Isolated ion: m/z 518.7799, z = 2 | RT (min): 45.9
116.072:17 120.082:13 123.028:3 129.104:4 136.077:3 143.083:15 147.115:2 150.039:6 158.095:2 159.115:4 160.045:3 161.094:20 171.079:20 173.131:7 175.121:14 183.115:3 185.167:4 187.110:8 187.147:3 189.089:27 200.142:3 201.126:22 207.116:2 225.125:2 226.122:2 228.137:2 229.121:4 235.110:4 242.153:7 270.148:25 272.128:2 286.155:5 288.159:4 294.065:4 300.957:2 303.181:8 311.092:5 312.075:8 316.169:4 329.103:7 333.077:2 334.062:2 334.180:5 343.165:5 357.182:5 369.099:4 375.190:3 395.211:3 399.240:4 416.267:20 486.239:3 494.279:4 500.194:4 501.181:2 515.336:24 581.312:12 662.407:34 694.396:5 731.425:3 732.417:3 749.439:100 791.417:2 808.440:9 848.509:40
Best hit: DINLSVYGR
Certainty: 0.90
PTMs: none | Calculated monoisotopic mass: 1035.5349 Da | Precursor neutral mass: 1035.545 Da
Peak annotations: {"175.121": "y1", "395.211": "y3", "494.279": "y4", "581.312": "y5", "694.396": "y6", "808.440": "y7", "229.121": "b2", "343.165": "b3", "158.095": "y1-17", "791.417": "y7-17", "201.126": "a2", "136.077": "Y immonium"}
Likely also present: STVSFVLQR/2 at m/z 518.80, with b2 189.089, b3 288.159, y2 303.181, b4 375.190, y3 416.267, y4 515.336, y5 662.407, y6 749.439, y7 848.509

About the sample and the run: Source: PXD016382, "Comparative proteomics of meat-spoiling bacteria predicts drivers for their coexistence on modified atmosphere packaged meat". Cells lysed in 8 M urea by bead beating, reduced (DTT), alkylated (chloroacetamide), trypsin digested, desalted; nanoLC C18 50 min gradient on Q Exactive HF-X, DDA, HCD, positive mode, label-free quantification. Conditions of this sample: material: bacterial cells; medium: meat simulation medium; time: exponential growth phase. The digest was prepared with trypsin. The fragmentation method was HCD, and the measurements were made on Q Exactive HF-X.